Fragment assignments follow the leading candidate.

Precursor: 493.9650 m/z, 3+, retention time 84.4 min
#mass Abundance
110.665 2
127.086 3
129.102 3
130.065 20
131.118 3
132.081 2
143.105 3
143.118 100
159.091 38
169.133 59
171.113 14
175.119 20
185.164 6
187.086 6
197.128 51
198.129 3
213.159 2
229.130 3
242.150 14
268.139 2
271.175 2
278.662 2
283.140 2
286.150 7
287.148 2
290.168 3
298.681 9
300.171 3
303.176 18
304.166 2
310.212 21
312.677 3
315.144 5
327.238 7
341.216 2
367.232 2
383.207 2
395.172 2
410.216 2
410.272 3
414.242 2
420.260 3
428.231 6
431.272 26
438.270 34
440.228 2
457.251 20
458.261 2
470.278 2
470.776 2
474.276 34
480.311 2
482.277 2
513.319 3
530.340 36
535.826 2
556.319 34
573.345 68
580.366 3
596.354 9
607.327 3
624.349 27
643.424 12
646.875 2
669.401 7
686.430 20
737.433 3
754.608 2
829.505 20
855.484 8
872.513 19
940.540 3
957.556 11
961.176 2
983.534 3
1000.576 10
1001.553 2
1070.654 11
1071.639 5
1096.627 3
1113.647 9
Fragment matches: y1 +R = 175.119, y2 +Q = 303.176, y3 +K[Carbamyl] = 474.276, y4 +V = 573.345, y5 +L = 686.430, y6 +W = 872.513, y7 +Q = 1000.576, y8 +L = 1113.647, b2 +GL = 171.113, b4 +PV = 367.232, b5 +L = 480.311, y2-17 = 286.150, y3-17 = 457.251, y3-17^2+ = 229.130, y4-17 = 556.319, y4-17^2+ = 278.662, y5-17 = 669.401, y6-17 = 855.484, y7-17 = 983.534, y8-17 = 1096.627, y10-17^2+ = 646.875, a2 = 143.118, internal-PV-28 = 169.133, internal-VL-28 = 185.164, internal-PV = 197.128, internal-VL = 213.159, internal-LQ = 242.150, internal-VK[Carbamyl] = 271.175, internal-QW-28 = 287.148, internal-WL = 300.171, internal-LPV = 310.212, internal-QW = 315.144, internal-VLQ = 341.216, internal-LQW = 428.231, internal-PVLQ = 438.270, internal-PVLQW = 624.349, internal-PVLQWL = 737.433, Imm-W = 159.091, internal-PV M+1 = 198.129
Best candidate: GLPVLQWLVK[Carbamyl]QR
Probability: 90%
Modified residues: carbamylation on K10
Elemental formula: C69H114N20O16
Calculated mass: 1478.8722 Da
Error: +0.7 ppm
Bonds covered: 9 of 11
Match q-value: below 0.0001
Source protein: Alpha-macroglobulin receptor-binding domain-containing protein (DPMN_108714, A0A9D4K9B6)
Organism: Dreissena polymorpha
Neutral mass: 1478.873 Da

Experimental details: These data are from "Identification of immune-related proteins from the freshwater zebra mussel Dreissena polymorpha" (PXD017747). The origin of the sample is Dreissena polymorpha. Proteins were subjected to digestion with trypsin. The spectra were recorded on Q Exactive HF.